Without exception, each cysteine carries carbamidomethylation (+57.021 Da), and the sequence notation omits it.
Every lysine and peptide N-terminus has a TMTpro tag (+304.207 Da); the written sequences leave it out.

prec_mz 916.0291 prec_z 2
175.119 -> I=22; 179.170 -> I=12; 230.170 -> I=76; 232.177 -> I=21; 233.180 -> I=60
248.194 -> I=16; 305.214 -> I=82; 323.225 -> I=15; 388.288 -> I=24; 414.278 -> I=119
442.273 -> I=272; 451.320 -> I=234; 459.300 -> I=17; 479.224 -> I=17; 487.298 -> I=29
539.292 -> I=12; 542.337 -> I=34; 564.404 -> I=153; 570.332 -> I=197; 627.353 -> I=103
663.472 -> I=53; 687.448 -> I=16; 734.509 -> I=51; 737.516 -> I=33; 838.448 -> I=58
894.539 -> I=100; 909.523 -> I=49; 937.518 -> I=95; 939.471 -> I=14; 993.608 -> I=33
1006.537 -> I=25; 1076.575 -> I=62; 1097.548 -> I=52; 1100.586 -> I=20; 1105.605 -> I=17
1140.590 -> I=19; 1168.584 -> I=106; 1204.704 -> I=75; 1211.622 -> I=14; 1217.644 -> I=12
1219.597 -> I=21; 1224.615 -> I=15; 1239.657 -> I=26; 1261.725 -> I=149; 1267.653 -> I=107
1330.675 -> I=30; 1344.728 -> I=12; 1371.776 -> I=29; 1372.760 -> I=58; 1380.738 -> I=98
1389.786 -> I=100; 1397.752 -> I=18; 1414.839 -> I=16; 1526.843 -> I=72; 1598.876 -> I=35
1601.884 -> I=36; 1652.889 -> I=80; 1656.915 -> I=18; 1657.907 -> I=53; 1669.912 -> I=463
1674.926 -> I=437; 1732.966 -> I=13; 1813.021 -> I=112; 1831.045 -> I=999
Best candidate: HQGPNVCAVLK, probability 0.99
Modified residues: only the fixed ones
Elemental formula: C68[13C]14H137N19[15N]4O21S
Calculated monoisotopic mass: 1830.0431 Da
Mass error: +0.3 ppm
Matched intensity: 63%
Bond coverage: 9 of 10
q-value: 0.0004
Fragment matches: 451.320 y1; 564.404 y2; 663.472 y3; 734.509 y4; 894.539 y5; 993.608 y6; 1204.704 y8; 1261.725 y9; 1389.786 y10; 442.273 b1; 570.332 b2; 627.353 b3; 838.448 b5; 937.518 b6; 1097.548 b7; 1168.584 b8; 1267.653 b9; 1380.738 b10; 1372.760 y10-NH3; 414.278 a1; 542.337 a2; 909.523 a6; 1140.590 a8; 1239.657 a9; 1831.045 precursor; 305.214 whole tag

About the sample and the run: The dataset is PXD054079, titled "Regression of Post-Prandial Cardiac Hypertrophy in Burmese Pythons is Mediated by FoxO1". The material is from Python bivittatus. Experimental condition: material: heart ventricle tissue; mixed: pooled feeding timepoints (TMT multiplex). Proteolytic enzyme: trypsin. Analysis was carried out on Q Exactive HF-X. The software merged each recognised isotope cluster into one peak at charge 1.